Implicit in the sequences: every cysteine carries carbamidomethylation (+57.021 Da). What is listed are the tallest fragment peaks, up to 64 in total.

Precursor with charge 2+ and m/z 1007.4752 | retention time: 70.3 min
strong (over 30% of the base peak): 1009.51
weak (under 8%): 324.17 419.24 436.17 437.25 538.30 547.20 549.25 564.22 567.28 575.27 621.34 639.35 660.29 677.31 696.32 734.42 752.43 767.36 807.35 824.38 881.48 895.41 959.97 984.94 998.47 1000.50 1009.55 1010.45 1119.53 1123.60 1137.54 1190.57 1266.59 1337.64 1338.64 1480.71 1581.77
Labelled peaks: 1119.53 is y10; 895.41 is b7; 660.29 is b5-17; 998.47 is precursor-18^2+; 807.35 is b6-17; 824.38 is b6; 547.20 is b4-17; 1190.57 is y11; 677.31 is b5; 564.22 is b4; 436.17 is b3; 1338.64 is y12 isotope; 575.27 is y5; 1337.64 is y12
Hits: {"QCFQLFAPQGYVDTPDK": 0.90}
Elemental formula: C91H132N22O28S; Error: +2.8 ppm; Explained intensity: 21%; Neutral mass: 2012.936 Da; Order not fixed by the main ion series: Q1-F3, P8-V12, D13-K17

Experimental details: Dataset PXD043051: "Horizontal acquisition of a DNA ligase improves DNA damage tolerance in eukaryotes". organism=Adineta vaga. Conditions of this sample: material: whole animal soluble protein extract. Proteins were digested with trypsin. The peptides were measured on timsTOF Pro.